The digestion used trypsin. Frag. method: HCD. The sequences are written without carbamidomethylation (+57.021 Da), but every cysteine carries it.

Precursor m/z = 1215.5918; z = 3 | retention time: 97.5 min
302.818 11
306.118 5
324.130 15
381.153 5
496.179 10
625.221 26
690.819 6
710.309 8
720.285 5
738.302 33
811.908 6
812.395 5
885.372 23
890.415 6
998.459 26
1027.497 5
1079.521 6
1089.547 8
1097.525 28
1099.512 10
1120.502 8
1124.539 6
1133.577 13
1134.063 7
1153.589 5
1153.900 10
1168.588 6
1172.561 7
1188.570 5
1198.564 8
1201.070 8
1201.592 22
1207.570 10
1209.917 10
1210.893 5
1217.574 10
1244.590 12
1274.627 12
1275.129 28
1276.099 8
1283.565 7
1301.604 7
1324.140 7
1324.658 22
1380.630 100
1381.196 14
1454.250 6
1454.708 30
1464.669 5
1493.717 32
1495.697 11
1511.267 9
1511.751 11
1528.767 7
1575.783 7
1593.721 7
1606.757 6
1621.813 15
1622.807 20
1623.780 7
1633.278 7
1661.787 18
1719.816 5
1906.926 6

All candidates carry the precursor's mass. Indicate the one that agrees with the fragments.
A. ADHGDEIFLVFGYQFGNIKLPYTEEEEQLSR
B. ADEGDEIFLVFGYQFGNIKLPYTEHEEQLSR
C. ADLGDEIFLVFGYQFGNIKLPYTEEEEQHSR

Answer: A
Matched b and y ions per candidate: 23 for A, 1 for B and 1 for C.

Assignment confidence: high
Interpreted peaks: 306.118 b3-18 | 324.130 b3 | 381.153 b4 | 496.179 b5 | 625.221 b6 | 690.819 y11(2+) | 710.309 a7 | 720.285 b7-18 | 738.302 b7 | 885.372 b8 | 890.415 y7 | 998.459 b9 | 1079.521 b10-18 | 1097.525 b10 | 1120.502 y9 | 1124.539 b20-17(2+) | 1172.561 y19(2+) | 1201.070 y20(2+) | 1209.917 precursor-17(3+) | 1244.590 b11 | 1274.627 y21(2+) | 1275.129 y21(2+)+i | 1283.565 y10 | 1301.604 b12 | 1324.140 y22(2+) | 1380.630 y11 | 1454.250 y24(2+) | 1464.669 b13 | 1493.717 y12 | 1621.813 y13 | 1622.807 y13+i | 1623.780 y27-18(2+)